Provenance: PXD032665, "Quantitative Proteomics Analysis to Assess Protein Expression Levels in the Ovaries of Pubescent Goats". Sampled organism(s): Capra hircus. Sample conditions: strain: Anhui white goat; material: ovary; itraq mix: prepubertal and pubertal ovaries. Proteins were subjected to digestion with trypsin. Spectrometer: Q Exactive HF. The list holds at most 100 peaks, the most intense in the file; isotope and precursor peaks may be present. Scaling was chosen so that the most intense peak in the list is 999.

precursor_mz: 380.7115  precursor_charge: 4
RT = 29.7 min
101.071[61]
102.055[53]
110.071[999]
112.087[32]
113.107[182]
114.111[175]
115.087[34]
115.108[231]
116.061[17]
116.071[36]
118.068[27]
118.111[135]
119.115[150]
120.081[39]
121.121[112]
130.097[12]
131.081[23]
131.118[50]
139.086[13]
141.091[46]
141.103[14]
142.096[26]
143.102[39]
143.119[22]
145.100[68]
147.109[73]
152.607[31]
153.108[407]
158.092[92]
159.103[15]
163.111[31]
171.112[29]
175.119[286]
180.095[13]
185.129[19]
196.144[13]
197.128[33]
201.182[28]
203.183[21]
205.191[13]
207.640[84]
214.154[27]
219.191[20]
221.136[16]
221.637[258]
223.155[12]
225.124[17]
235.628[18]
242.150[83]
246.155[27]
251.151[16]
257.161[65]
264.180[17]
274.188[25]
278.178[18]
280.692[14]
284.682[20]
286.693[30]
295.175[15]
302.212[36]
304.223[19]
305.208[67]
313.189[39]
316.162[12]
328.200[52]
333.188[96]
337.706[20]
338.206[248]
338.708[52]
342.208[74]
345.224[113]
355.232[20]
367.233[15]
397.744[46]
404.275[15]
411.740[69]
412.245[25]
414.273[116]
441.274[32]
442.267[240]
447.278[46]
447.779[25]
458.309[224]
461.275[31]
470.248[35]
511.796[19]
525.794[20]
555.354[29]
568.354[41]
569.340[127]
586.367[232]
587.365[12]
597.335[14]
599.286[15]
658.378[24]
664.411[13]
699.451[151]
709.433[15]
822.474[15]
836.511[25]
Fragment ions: 175.119 (y1), 246.155 (y2), 333.188 (y3), 470.248 (y4), 235.628 (y4^2+), 599.286 (y5), 404.275 (b1), 280.692 (b2^2+), 338.206 (b3^2+), 822.474 (b4), 411.740 (b4^2+), 461.275 (b5^2+), 525.794 (b6^2+), 158.092 (y1-NH3), 316.162 (y3-NH3), 658.378 (b3-NH3), 102.055 (imm. E), 110.071 (imm. H), 112.087 (imm. R-NH3), 113.107 (reporter ion), 114.111 (reporter ion), 115.108 (reporter ion), 118.111 (reporter ion), 119.115 (reporter ion), 121.121 (reporter ion), 338.708 (b3^2+ M+1), 412.245 (b4^2+ M+1)
Putative IDs: {"(+304.21)-VRDFVEHSAR": "secure"}
Modifications: an iTRAQ 8-plex tag on the N-terminus
Monoisotopic mass: 1518.8210 Da
Error: -2.7 ppm
Matched intensity: 45%
Bonds covered: 9 of 9
Neutral mass: 1518.817 Da
Order not shown by the fragments: none
Further peaks fit a co-eluting peptide: (+304.21)-HLQLAVR [z=3] - 274.188 (y2), 345.224 (y3), 458.309 (y4), 555.354 (b2), 586.367 (y5), 699.451 (y6)